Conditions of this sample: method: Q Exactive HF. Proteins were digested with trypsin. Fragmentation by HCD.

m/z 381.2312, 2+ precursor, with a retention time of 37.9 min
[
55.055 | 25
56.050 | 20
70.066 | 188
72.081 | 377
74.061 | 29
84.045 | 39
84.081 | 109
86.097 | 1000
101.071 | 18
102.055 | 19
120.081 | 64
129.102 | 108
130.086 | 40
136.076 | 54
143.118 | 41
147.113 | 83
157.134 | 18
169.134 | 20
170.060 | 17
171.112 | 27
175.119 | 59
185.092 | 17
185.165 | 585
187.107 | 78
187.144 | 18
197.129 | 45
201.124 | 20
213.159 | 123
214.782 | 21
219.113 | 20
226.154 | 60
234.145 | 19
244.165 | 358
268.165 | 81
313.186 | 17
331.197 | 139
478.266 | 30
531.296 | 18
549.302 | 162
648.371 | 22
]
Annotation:
86.097 → imm(L/I)
185.165 → a2
72.081 → imm(V)
244.165 → y2
70.066 → imm(P)
549.302 → y5
331.197 → y3
213.159 → b2
84.081 → imm(K-NH3)
129.102 → y1-H2O
147.113 → y1
120.081 → imm(F)
226.154 → y2-H2O
143.118 → int. VA-CO
130.086 → y1-NH3
478.266 → y4
171.112 → int. VA
648.371 → y6
219.113 → int. AF
531.296 → y5-H2O
313.186 → y3-H2O
185.092 → int. SP
Candidate: LVAFSPK
Match confidence: near certain, 99%
Next best: n/a
Mods: none | Formula: C37H60N8O9 | Precursor error: -0.6 ppm | Share of listed intensity explained: 86% | Protein: TauD/TfdA-like domain-containing protein (PANT1444_LOCUS13563, A0A7S0HT46) | Protein positions: 292-298 | Precursor neutral mass: 760.448 Da | Residues the ladder does not order: none